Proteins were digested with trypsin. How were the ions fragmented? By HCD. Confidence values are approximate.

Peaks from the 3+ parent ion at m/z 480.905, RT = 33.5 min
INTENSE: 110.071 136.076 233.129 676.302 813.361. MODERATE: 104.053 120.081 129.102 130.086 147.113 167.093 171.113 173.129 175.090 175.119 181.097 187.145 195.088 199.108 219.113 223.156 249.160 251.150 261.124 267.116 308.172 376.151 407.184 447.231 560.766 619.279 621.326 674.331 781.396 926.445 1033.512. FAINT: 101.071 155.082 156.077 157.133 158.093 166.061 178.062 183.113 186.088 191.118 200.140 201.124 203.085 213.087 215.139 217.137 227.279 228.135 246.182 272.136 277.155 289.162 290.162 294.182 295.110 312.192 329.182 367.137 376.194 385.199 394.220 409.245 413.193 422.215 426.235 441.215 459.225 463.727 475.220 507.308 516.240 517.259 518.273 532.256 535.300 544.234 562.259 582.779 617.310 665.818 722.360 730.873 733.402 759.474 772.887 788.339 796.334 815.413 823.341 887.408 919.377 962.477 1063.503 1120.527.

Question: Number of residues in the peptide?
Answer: 12 residues long.

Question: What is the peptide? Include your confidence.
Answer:
- IYMAFGHPDYVK (0.99)

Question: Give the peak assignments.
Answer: 147.113 (y1), 246.182 (y2), 409.245 (y3), 621.326 (y5), 815.413 (y7), 962.477 (y8), 1033.512 (y9), 517.259 (y9^2), 582.779 (y10^2), 277.155 (b2), 459.225 (b8^2), 129.102 (y1-18), 130.086 (y1-17), 249.160 (a2), 376.151 (internal PDY), 413.193 (internal AFGH), 475.220 (internal PDYV), 104.053 (imm(M)), 110.071 (imm(H)), 120.081 (imm(F)), 136.076 (imm(Y))

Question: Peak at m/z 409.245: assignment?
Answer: m/z 409.245 corresponds to y3, i.e. the last 3 residues (YVK), charge 1+.

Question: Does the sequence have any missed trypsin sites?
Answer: No.

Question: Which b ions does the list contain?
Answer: b2 and b8.

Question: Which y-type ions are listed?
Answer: y1, y2, y3, y5, y7, y8, y9 and y10.